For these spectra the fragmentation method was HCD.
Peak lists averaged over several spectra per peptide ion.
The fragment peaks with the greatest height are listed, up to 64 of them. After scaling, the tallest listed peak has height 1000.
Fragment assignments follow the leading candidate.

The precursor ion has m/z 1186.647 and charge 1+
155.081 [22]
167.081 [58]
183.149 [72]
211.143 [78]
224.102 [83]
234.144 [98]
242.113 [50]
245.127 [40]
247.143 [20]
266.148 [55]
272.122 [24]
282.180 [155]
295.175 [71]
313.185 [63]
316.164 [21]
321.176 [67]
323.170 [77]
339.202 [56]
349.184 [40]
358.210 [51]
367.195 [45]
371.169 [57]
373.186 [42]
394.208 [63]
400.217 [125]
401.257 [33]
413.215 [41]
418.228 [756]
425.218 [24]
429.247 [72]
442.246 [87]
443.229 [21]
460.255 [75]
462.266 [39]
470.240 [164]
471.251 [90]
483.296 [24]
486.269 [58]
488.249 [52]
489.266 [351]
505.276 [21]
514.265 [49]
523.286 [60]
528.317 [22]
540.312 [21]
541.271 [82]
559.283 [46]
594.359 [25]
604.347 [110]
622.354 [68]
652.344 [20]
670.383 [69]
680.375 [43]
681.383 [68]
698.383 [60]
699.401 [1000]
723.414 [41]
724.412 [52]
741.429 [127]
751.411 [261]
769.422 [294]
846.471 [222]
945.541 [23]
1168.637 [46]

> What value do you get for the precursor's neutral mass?
From (m/z − 1.00728) × 1 we get 1185.640 Da.

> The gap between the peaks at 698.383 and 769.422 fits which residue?
Observed difference: 71.039. Matching residue: alanine (A). Residue mass: 71.037.

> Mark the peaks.
y2 234.144, y3 321.176, y4 418.228, y5 489.266, y7 699.401, y8 846.471, y9 945.541, b2 155.081, b3 242.113, b5 488.249, b7 698.383, b8 769.422, y4-18 400.217, b7-18 680.375, b8-18 751.411, a5 460.255, a7 670.383, a8 741.429, precursor-18 1168.637, int. PL-28 183.149, int. PL 211.143, int. FP 245.127, int. VF 247.143, int. PSS 272.122, int. PLA 282.180, int. FPL 358.210, int. FPLA 429.247

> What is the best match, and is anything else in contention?
GPSVFPLAPSSK
Certainty: high

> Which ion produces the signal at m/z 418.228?
At m/z 418.228 the ion is y4, which denotes the last 4 residues (PSSK), charge 1+.